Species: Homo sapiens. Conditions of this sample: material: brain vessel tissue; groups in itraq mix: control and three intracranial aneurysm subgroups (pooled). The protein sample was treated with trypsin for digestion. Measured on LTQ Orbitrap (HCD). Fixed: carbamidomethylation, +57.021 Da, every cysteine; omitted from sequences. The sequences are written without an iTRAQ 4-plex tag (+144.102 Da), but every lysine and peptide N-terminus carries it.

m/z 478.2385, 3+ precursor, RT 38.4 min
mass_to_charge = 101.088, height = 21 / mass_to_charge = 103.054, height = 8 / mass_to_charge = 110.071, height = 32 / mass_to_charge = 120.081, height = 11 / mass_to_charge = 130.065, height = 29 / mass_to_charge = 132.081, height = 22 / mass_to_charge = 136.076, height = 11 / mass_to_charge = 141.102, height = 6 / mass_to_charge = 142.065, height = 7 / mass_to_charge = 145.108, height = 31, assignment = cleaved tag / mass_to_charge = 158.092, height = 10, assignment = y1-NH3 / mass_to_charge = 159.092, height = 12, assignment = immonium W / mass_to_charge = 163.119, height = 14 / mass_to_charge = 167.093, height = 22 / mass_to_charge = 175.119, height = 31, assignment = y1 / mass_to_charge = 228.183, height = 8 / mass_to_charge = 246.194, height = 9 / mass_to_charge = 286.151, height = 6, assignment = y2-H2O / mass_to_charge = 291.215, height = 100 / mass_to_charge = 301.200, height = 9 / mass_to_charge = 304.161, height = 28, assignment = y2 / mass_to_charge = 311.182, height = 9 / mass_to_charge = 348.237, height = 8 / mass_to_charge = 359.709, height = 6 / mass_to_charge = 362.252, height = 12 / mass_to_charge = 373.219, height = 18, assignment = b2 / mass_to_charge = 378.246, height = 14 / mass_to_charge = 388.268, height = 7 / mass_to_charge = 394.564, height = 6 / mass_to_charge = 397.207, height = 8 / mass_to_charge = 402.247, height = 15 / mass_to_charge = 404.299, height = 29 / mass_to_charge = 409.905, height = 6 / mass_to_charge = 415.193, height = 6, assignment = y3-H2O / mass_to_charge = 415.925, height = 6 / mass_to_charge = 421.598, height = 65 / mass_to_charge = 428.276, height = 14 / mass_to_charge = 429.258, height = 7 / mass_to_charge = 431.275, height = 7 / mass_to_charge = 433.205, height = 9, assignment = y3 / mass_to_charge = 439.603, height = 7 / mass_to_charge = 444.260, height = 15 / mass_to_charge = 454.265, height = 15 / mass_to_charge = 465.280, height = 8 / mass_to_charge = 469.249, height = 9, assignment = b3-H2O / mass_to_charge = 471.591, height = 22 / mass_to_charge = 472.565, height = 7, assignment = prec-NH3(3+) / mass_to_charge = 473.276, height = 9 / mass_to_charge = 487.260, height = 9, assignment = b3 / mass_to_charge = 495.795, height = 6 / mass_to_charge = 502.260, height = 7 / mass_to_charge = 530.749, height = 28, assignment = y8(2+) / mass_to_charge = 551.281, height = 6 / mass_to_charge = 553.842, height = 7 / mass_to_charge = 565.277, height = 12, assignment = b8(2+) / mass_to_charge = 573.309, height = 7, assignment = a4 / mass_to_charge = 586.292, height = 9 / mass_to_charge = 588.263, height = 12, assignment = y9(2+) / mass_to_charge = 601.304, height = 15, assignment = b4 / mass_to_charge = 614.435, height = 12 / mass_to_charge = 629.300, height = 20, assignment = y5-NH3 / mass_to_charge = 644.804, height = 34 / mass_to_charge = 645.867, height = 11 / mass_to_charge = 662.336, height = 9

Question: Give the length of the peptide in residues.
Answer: Length: 10 residues.

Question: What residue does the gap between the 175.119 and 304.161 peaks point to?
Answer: Between the peaks lies a gap of 129.042, matching glutamate (E), for which the residue mass is 129.043.

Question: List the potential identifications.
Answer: LDNNWGREER - high

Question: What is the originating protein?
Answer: Galectin-3 (LGALS3, P17931), residues 177 to 186.

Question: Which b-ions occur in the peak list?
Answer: b2, b3, b4 and b8.